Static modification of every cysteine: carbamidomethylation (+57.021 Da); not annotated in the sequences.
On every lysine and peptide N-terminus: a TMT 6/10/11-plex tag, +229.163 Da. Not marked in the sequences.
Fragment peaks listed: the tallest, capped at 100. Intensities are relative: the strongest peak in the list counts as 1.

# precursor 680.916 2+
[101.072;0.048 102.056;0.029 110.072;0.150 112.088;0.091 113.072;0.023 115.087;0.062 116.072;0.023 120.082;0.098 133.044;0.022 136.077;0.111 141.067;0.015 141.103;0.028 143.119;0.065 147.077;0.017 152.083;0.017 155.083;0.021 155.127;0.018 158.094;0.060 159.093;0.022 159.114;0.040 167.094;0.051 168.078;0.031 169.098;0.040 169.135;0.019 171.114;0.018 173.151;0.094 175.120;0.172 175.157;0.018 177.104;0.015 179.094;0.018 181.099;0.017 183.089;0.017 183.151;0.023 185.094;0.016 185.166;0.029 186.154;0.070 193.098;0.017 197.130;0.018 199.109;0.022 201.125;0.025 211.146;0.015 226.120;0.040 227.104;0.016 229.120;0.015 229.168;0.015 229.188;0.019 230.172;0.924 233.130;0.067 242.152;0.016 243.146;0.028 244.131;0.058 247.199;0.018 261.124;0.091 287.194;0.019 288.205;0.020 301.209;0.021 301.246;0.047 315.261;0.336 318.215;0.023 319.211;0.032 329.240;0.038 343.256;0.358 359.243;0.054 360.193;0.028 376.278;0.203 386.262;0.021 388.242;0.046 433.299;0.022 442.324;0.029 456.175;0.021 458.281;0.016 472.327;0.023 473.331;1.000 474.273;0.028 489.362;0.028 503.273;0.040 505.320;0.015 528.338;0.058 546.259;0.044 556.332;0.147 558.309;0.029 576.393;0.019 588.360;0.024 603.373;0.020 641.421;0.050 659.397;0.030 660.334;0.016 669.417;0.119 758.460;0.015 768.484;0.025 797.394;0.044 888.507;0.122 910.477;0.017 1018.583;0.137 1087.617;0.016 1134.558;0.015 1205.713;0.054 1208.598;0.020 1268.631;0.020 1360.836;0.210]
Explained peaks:
- 473.331: y2
- 230.172: cleaved tag
- 343.256: b1
- 315.261: a1
- 1360.836: p
- 376.278: y1
- 1018.583: y7
- 888.507: b6
- 136.077: Imm-Y
- 546.259: internal PYVAN(+0.98)
- 659.397: y4
- 360.193: internal PYV
- 588.360: y3
- 603.373: b3
- 758.460: y5
Suggested sequence: IPYVAN(+0.98)PK
Probability: 99%
PTMs: deamidation on N6
Chemical formula: C59[13C]8H107N11[15N]2O16
Monoisotopic mass: 1359.8168 Da
Matched intensity: 53%
Cleavages seen: 6 of 7
Source protein: Glutamine synthetase (glnA1, Q0K990)
Protein positions: 348-355
Taxon: Cupriavidus necator
Order not fixed by the main ion series: P2-Y3

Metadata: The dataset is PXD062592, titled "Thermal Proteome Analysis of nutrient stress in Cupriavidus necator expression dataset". The analysed material came from Cupriavidus necator H16. The sample: strain: H16; material: cells. Protease used: trypsin. The mass spectrometer used for acquisition was Q Exactive. Multiply charged fragments may be listed at their singly charged m/z, since the data were charge-deconvoluted.